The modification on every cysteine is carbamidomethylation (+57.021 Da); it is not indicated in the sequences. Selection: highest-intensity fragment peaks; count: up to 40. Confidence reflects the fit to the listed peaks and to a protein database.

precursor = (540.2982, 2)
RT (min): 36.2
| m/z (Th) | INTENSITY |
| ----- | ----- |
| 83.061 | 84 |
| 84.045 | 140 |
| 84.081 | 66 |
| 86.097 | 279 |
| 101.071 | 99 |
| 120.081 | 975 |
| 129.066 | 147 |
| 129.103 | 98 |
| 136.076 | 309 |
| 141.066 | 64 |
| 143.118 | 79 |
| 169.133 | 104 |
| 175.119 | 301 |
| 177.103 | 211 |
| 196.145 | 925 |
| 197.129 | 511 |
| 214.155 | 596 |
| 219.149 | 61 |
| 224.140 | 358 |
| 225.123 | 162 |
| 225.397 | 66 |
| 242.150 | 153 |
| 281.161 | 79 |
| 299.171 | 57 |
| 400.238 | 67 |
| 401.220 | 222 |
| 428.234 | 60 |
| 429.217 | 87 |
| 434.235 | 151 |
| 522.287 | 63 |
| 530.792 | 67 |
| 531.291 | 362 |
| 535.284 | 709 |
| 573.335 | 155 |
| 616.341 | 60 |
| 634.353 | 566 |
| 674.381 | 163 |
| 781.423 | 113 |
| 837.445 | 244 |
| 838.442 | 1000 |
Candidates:
1. QLGFVTTSAR (99%)
Modified residues: none
Theoretical neutral mass: 1078.5771 Da
Precursor error: +4.4 ppm
Intensity explained: 63%
Bonds covered: 6 of 9
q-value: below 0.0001
From protein: Folate-binding protein (OGH68_16840, A0ABY6I7N1)
Labelled peaks: y1 (175.119), y4 (434.235), y5 (535.284), y6 (634.353), y7 (781.423), y8 (838.442), b2 (242.150), b3 (299.171), y6-H2O (616.341), b2-H2O (224.140), b2-NH3 (225.123), b3-H2O (281.161), b4-H2O (428.234), b4-NH3 (429.217), a1 (101.071), a2 (214.155), parent-H2O²⁺ (531.291), Imm-Q-NH3 (84.045), Imm-L/I (86.097), Imm-F (120.081)

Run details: Species sampled: Streptomyces peucetius subsp. caesius. The digest was prepared with trypsin. Instrument: Q Exactive HF; fragmentation: HCD.